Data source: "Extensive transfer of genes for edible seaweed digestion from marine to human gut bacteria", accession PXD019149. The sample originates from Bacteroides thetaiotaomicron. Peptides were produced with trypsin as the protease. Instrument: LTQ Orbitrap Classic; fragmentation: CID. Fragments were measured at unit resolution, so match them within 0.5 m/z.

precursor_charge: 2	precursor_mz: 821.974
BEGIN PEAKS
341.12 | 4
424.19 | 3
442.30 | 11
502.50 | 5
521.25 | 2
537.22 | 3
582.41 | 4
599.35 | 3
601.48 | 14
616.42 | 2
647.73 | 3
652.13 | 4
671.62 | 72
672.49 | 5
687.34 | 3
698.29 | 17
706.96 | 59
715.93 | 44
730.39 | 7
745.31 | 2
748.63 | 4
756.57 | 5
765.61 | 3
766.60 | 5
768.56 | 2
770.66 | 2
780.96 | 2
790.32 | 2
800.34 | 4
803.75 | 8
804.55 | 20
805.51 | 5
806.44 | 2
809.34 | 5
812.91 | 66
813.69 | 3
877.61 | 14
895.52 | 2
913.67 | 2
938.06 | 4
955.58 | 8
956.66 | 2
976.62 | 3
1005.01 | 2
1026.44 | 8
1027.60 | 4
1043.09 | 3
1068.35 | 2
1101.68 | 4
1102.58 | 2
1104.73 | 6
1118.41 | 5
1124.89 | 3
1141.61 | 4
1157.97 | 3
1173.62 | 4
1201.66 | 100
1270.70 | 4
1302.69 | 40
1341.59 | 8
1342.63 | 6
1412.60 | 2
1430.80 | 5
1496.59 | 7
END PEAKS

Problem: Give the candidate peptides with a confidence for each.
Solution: LVQTPQVFEVELLK (prob. 99%)

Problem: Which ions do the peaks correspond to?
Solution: b3 341.12, b4-H2O 424.19, b4 442.30, y4 502.50, b5-H2O 521.25, y5 601.48, y12-H2O 2+ 706.96, y12 2+ 715.93, y6 730.39, y13 2+ 765.61, b7 766.60, p-H2O 2+ 812.91, y7 877.61, b8-H2O 895.52, b8 913.67, y8 976.62, y9 1104.73, b10 1141.61, y10 1201.66, b11 1270.70, y11 1302.69, y12 1430.80